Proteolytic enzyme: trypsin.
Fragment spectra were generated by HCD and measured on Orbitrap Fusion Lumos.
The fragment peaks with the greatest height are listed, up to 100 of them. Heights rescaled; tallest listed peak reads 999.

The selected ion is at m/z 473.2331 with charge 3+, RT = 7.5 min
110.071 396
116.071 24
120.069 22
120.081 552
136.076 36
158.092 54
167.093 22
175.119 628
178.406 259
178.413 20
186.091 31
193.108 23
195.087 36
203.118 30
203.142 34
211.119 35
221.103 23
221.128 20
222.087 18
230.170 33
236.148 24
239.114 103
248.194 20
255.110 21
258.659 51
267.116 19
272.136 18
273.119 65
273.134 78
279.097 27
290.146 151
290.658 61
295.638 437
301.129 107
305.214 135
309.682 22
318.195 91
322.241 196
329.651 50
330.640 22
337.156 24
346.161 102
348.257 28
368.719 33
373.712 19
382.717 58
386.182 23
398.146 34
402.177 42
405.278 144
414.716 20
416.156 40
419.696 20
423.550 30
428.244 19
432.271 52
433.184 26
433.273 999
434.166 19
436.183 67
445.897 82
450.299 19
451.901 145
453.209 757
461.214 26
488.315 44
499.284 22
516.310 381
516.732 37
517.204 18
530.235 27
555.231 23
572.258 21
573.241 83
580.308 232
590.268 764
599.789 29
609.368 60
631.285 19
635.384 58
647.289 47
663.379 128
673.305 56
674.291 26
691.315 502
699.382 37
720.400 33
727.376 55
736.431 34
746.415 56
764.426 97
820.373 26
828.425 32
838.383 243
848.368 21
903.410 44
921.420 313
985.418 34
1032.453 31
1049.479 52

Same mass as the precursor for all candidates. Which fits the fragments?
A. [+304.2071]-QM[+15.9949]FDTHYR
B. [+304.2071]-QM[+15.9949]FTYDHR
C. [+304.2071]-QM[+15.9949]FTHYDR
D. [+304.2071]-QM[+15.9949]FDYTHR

Choice C, [+304.2071]-QM[+15.9949]FTHYDR.

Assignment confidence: confident, 99%
Labelled peaks:
433.273,b1
590.268,y4
453.209,y3
175.119,y1
120.081,imm F
691.315,y5
295.638,y4++
110.071,imm H
516.310,b2-CH4SO
921.420,y7-CH4SO
838.383,y6
580.308,b2
290.146,y2
451.901,prec-CH4SO+++
405.278,a1
305.214,whole tag
663.379,b3-CH4SO
301.129,internal-HY
239.114,internal-TH
346.161,y5++
764.426,b4-CH4SO
573.241,y4-NH3
273.134,internal-HY-CO
436.183,y3-NH3
273.119,y2-NH3
673.305,y5-H2O
727.376,b3
158.092,y1-NH3
402.177,internal-THY
416.156,internal-HYD
699.382,a3
136.076,imm Y
211.119,internal-TH-CO
985.418,y7
828.425,b4
279.097,internal-YD
820.373,y6-H2O
674.291,y5-NH3
337.156,y5-H2O++
221.103,internal-TH-H2O
386.182,internal-FTH
572.258,y4-H2O
419.696,y6++
517.204,internal-THYD
272.136,y2-H2O